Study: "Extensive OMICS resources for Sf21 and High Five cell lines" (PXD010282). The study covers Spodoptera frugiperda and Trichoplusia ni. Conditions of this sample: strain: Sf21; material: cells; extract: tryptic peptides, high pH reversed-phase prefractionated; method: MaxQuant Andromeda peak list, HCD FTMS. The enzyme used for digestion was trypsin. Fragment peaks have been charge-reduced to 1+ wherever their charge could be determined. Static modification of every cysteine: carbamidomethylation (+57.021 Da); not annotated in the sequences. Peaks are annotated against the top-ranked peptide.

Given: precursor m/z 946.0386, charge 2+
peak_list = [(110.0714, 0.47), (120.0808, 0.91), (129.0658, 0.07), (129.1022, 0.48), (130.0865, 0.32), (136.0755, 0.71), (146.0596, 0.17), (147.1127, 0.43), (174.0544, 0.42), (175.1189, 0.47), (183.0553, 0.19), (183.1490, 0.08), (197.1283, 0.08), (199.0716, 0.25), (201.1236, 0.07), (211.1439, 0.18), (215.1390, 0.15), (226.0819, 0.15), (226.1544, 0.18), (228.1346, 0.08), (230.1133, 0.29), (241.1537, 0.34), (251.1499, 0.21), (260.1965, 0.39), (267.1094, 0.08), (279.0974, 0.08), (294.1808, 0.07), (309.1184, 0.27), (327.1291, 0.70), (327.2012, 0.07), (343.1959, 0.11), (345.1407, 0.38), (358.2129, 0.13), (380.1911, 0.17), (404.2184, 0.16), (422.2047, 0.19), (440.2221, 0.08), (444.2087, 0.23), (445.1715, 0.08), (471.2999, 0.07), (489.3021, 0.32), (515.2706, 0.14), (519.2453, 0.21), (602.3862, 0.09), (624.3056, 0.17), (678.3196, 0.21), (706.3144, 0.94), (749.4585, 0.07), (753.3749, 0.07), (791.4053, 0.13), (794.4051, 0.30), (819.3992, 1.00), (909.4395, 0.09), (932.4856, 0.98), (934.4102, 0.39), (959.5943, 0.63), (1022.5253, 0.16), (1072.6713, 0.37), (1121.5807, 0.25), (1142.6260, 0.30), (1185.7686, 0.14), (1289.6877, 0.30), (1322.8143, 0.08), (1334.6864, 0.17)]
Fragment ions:
y1 +K: 147.1127
y2 +L: 260.1965
y4 +TQ: 489.3021
y5 +L: 602.3862
y6 +F: 749.4585
y8 +PL: 959.5943
y9 +L: 1072.6713
y10 +L: 1185.7686
y11 +H: 1322.8143
b2 +[Gln->pyro-Glu]-QN: 226.0819
b3 +T: 327.1291
b6 +IEH: 706.3144
b7 +L: 819.3992
b8 +L: 932.4856
b9²⁺ +P: 515.2706
b10 +L: 1142.6260
b11 +F: 1289.6877
y1-H2O: 129.1022
y1-NH3: 130.0865
b3-H2O: 309.1184
b4-H2O: 422.2047
a6: 678.3196
a7: 791.4053
int LP-CO: 183.1490
int TI-H2O: 197.1283
int LP: 211.1439
int TI: 215.1390
int TQ: 230.1133
int HL: 251.1499
int EH: 267.1094
int LTQ: 343.1959
int PLF: 358.2129
int IEH: 380.1911
immonium H: 110.0714
immonium F: 120.0808
Candidate peptides:
- [Gln->pyro-Glu]-QNTIEHLLPLFLTQLK 99%
PTMs: cyclisation to pyroglutamate on the N-terminus; Elemental formula: C89H143N21O24; Intensity explained: 66%; Neutral mass: 1890.063 Da